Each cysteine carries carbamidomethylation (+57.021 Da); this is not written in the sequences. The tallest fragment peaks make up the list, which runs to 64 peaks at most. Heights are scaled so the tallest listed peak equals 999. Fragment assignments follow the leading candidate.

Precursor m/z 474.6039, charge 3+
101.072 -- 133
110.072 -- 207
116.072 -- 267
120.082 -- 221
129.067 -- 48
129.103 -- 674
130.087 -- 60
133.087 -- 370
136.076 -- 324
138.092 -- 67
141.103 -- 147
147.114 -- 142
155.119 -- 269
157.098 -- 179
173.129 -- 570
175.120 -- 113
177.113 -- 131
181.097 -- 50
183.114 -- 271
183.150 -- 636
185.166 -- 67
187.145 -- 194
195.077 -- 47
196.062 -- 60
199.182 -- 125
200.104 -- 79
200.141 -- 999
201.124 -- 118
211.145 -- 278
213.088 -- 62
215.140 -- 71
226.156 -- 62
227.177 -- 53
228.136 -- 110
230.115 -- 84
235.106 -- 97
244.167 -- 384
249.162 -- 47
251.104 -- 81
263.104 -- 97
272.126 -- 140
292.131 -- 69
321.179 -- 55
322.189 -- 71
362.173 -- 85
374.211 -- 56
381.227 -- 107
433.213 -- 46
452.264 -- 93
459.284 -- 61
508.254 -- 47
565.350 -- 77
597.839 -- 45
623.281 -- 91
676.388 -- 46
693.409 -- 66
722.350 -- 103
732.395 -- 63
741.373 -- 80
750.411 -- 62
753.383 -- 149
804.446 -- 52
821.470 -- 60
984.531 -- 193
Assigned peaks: imm(Q) (101.072), imm(H) (110.072), y1-H2O (129.103), y1-NH3 (130.087), imm(Y) (136.076), y1 (147.114), a2 (200.141), y2-H2O (226.156), b2 (228.136), y2 (244.167), internal LAH (322.189), internal PIY (374.211), y3 (381.227), y4 (452.264), y5 (565.350), y10^2 (597.839), y6-NH3 (676.388), y6 (693.409), y7-NH3 (804.446), y7 (821.470), y8 (984.531)
Call: NLPIYQQLAHPK, very strong
Molecular formula: C66H104N18O17; Calculated mass: 1420.7827 Da; Precursor mass error: +5.0 ppm; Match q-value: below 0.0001; Residues the ladder does not order: N1-L2, P3-I4

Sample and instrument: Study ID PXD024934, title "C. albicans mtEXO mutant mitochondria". Biological source: Candida albicans. Experimental condition: material: isolated mitochondria; extract: FASP trypsin digest. Digestion of the proteins employed trypsin. Precursors were fragmented using HCD; instrument: LTQ Orbitrap Elite.